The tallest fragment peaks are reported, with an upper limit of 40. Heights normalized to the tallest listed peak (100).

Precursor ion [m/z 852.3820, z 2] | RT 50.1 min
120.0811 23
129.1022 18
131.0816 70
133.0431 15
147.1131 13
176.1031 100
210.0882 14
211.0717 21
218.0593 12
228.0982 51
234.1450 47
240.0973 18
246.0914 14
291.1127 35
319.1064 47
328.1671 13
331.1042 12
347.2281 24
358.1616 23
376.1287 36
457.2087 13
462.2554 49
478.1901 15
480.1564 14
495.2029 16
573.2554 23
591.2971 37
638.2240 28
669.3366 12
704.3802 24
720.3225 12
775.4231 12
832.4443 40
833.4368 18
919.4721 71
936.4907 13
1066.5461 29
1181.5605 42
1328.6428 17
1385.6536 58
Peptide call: [Carbamidomethyl]-TC[Carbamidomethyl]GFDFSGALEDISK
Conf.: good
Lower-ranked matches: n/a
Mods: carbamidomethylation on the N-terminus and carbamidomethylation on C2
Formula: C73H110N18O27S
Monoisotopic mass: 1702.7509 Da
Matched intensity: 68%
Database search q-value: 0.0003
Protein: Aspartate aminotransferase, mitochondrial (Got2, P05202)
Protein positions: 186-200
Protein's organism: Mus musculus
Stretches of unproven order: T1-C2
Peak labels: 147.1131 y1, 234.1450 y2, 347.2281 y3, 462.2554 y4, 591.2971 y5, 704.3802 y6, 775.4231 y7, 832.4443 y8, 919.4721 y9, 1066.5461 y10, 1181.5605 y11, 1328.6428 y12, 1385.6536 y13, 319.1064 b2, 376.1287 b3, 638.2240 b5, 129.1022 y1-H2O, 131.0816 a1, 291.1127 a2, 218.0593 int. C[Carbamidomethyl]G, 358.1616 int. LED, 480.1564 int. C[Carbamidomethyl]GFD, 120.0811 immonium F, 133.0431 immonium C(cam)

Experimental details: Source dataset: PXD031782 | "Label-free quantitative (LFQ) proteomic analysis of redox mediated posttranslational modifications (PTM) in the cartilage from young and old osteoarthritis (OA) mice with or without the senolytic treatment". Organism: Mus musculus. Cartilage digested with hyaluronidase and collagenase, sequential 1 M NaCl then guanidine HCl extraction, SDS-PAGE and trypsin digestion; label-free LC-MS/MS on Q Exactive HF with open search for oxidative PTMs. Conditions of this sample: strain: C57BL/6; material: knee joint cartilage; health: osteoarthritis (anterior cruciate ligament transection). The digestion used trypsin. The experiment used Q Exactive HF as its mass spectrometer.